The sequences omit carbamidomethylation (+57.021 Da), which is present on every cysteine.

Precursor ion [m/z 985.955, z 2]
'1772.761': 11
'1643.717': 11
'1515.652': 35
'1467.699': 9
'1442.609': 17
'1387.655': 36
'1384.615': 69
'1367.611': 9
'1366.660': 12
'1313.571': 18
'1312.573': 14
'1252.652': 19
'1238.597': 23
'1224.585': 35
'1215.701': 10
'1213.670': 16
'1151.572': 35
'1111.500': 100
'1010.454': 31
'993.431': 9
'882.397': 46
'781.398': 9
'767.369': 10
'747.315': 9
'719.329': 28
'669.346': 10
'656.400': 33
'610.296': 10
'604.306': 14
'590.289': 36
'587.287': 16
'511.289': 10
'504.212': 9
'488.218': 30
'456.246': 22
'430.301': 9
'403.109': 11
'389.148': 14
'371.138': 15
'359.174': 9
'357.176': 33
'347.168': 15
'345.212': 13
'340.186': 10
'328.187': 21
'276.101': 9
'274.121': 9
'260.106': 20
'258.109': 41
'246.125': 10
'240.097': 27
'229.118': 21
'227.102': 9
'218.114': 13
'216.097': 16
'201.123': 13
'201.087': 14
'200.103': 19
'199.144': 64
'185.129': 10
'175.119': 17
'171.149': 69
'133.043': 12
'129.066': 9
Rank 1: VVEQMCITQYERESQA
Posterior probability: 0.99
Elemental formula: C81H131N23O30S2
Calculated monoisotopic mass: 1969.8874 Da
Intensity explained: 68%
Bonds covered: 11 of 15
Source protein: Major prion protein (PRNP, P04156)
Protein positions: 209-224
Residues whose order the peaks leave open: R12-S14, Q15-A16
Peaks accounted for: 133.043 imm C(cam), 171.149 a(2), 199.144 b(2), 200.103 y(2)-H2O, 201.087 y(2)-NH3, 201.123 int VE-CO, 216.097 int SQ, 218.114 y(2), 229.118 int VE, 240.097 int EQ-H2O, 246.125 int CI-CO, 258.109 int EQ, 260.106 int QM, 274.121 int CI, 328.187 b(3), 357.176 int VEQ, 371.138 int EQM-H2O, 389.148 int EQM, 456.246 b(4), 488.218 int VEQM, 587.287 b(5), 590.289 y(5), 719.329 y(6), 747.315 b(6), 882.397 y(7), 993.431 y(8)-NH3, 1010.454 y(8), 1111.500 y(9), 1224.585 y(10), 1384.615 y(11), 1515.652 y(12), 1643.717 y(13), 1772.761 y(14)

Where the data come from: The sample comes from Homo sapiens. The fragments were produced by HCD.